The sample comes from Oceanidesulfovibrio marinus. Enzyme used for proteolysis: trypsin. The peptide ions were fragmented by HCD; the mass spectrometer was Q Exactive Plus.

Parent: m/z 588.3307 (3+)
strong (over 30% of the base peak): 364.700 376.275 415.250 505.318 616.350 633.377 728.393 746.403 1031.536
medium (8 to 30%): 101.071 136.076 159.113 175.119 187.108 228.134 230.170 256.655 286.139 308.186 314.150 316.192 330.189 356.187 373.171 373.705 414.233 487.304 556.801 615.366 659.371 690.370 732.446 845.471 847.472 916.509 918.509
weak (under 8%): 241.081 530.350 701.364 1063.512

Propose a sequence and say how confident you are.
1. [TMT6plex]-ANPFSVADVQEK[TMT6plex], probability 0.99

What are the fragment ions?
- 376.275: y1
- 505.318: y2
- 633.377: y3
- 732.446: y4
- 847.472: y5
- 918.509: y6
- 415.250: b2
- 659.371: b4
- 746.403: b5
- 845.471: b6
- 916.509: b7
- 1031.536: b8
- 487.304: y2-H2O
- 615.366: y3-H2O
- 616.350: y3-NH3
- 308.186: y3-H2O^2
- 728.393: b5-H2O
- 159.113: internal-SV-CO
- 187.108: internal-SV
- 228.134: internal-VQ
- 286.139: internal-VAD
- 373.171: internal-SVAD
- 101.071: imm. Q
- 230.170: intact tag

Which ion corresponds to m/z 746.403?
Identity of m/z 746.403: b5 - the first 5 residues (ANPFS), charge 1+.

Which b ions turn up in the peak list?
b2, b4, b5, b6, b7 and b8.